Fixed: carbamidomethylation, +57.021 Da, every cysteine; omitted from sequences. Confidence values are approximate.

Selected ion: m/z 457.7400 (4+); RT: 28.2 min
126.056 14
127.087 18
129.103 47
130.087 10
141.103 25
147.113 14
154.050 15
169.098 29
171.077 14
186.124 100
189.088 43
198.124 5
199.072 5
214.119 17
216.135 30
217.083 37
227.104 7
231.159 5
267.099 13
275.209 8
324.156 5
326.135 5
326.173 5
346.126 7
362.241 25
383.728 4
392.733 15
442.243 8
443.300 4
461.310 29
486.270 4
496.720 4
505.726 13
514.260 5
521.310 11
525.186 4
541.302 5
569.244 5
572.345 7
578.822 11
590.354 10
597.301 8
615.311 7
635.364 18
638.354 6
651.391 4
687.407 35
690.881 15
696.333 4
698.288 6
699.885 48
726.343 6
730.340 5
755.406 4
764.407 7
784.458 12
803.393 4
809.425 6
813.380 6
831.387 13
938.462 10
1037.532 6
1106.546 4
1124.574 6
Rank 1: NVSEELDRTPPEVSKK
Estimated confidence: 90%
PTMs: none | Chemical formula: C77H130N22O29 | Precursor mass error: -3.6 ppm | Bonds covered: 13 of 15 | Protein: Splicing factor 3B subunit 3 (SF3B3, Q15393) | Location: 1192-1207 | Species: Homo sapiens | Measured neutral mass: 1826.931 Da | Residues the ladder does not order: N1-V2, R8-T9
Labelled peaks:
147.11,y1
275.21,y2
362.24,y3
461.31,y4
231.16,y4^2
590.35,y5
687.41,y6
784.46,y7
392.73,y7^2
521.31,y9^2
578.82,y10^2
635.36,y11^2
699.89,y12^2
764.41,y13^2
214.12,b2
129.10,y1-H2O
130.09,y1-NH3
443.30,y4-H2O
572.35,y5-H2O
383.73,y7-H2O^2
690.88,y12-H2O^2
755.41,y13-H2O^2
186.12,a2
189.09,internal SE-CO
198.12,internal SK-H2O
199.07,internal SE-H2O
216.14,internal SK
217.08,internal SE
227.10,internal PE
324.16,internal PPE
326.17,internal PEV
346.13,internal SEE
486.27,internal LDRT
514.26,internal ELDR
541.30,internal PEVSK
638.35,internal PPEVSK

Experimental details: organism=Homo sapiens. Proteolytic enzyme: trypsin. Fragmented by HCD.